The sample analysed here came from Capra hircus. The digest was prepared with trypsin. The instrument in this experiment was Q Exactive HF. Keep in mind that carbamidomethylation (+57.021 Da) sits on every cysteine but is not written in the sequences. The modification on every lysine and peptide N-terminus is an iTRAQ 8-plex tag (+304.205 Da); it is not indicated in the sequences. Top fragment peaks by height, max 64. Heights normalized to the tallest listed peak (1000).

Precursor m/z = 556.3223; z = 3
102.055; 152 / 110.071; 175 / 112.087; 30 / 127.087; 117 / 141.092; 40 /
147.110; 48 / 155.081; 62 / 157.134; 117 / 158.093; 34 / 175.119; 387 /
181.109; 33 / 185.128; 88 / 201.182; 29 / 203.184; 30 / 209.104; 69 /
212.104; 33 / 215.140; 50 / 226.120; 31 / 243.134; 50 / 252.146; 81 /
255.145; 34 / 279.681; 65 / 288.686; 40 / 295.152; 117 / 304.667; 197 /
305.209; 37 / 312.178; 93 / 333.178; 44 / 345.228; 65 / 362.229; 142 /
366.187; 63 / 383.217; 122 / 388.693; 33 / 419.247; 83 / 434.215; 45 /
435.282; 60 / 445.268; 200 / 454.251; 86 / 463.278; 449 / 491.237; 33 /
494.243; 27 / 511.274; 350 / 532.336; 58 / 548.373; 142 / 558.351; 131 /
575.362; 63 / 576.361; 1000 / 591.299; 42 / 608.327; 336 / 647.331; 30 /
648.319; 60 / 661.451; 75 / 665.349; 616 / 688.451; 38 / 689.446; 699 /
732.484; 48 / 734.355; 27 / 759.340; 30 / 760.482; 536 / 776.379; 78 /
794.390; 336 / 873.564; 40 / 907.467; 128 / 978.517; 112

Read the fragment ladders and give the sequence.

Given a precursor m/z of 556.3223 and a charge of 3+, the neutral mass equals 1665.945 Da.

Starting from water plus a proton (19.018), the y series reads from the C-terminus:
y1 175.119: +156.101 = R
y2 312.178: +137.059 = H
y3 383.217: +71.039 = A
y4 454.251: +71.034 = A
y5 511.274: +57.023 = G
y6 608.327: +97.053 = P
y7 665.349: +57.022 = G
y8 794.390: +129.041 = E
y9 907.467: +113.077 = L/I
y10 978.517: +71.050 = A
The gap from the last y ion to the whole peptide (MH+) is 688.44, which corresponds to an open gap

Stepping through the b ions from the N-terminus, beginning from a proton (1.007):
b1 362.229: +361.222 = G with the terminal +304.21
b2 463.278: +101.049 = T
b3 576.361: +113.083 = L/I
b4 689.446: +113.085 = L/I
b5 760.482: +71.036 = A
b6 873.564: +113.082 = L/I

The spectrum matches GTLLALEGPGAAHR, whose calculated mass is 1665.947 Da. The ladders do not distinguish L from I.

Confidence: 0.99
Fragment ions:
* 175.119 = y1
* 312.178 = y2
* 383.217 = y3
* 454.251 = y4
* 511.274 = y5
* 608.327 = y6
* 304.667 = y6++
* 665.349 = y7
* 333.178 = y7++
* 794.390 = y8
* 907.467 = y9
* 978.517 = y10
* 362.229 = b1
* 463.278 = b2
* 576.361 = b3
* 689.446 = b4
* 760.482 = b5
* 873.564 = b6
* 158.093 = y1-NH3
* 295.152 = y2-NH3
* 366.187 = y3-NH3
* 494.243 = y5-NH3
* 591.299 = y6-NH3
* 648.319 = y7-NH3
* 776.379 = y8-H2O
* 388.693 = y8-H2O++
* 445.268 = b2-H2O
* 558.351 = b3-H2O
* 435.282 = a2
* 548.373 = a3
* 661.451 = a4
* 127.087 = internal-GP-CO
* 155.081 = internal-GP
* 157.134 = internal-LA-CO
* 181.109 = internal-AH-CO
* 185.128 = internal-LA
* 209.104 = internal-AH
* 212.104 = internal-GPG
* 215.140 = internal-TL
* 226.120 = internal-PGA
* 243.134 = internal-LE
* 434.215 = internal-PGAAH
* 102.055 = Imm-E
* 110.071 = Imm-H
* 112.087 = Imm-R-NH3